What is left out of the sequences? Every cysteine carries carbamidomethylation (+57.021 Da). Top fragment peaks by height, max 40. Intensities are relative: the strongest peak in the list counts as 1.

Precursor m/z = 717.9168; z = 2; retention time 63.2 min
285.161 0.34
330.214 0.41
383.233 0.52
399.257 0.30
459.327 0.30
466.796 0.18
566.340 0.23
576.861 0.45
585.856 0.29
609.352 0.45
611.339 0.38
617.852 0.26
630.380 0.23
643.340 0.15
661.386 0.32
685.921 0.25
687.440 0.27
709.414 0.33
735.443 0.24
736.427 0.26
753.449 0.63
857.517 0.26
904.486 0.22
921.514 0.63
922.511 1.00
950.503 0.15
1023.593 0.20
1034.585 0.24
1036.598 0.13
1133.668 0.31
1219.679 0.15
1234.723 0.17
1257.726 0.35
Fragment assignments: 383.233 -> b(4)-18, 459.327 -> y(4), 609.352 -> b(11)^2+, 617.852 -> y(11)^2+, 661.386 -> y(12)^2+, 685.921 -> precursor-64^2+, 687.440 -> y(6), 709.414 -> precursor-17^2+, 857.517 -> y(8)-64, 904.486 -> y(8)-17, 921.514 -> y(8), 1034.585 -> y(9), 1133.668 -> y(10), 1234.723 -> y(11)
Rank 1: LSTVISM[Oxidation]IDKLAK
How sure: 0.99
PTMs: oxidation on M7; Mass error: +1.9 ppm; Bonds covered: 8 of 12; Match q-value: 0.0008; Organism: Flavobacterium johnsoniae; Neutral mass: 1433.819 Da

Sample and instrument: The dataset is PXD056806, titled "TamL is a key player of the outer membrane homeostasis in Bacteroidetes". The sample material stems from Flavobacterium johnsoniae. Experimental condition: medium: CYE medium. The protease here was trypsin. The mass spectrometer used for acquisition was timsTOF Pro.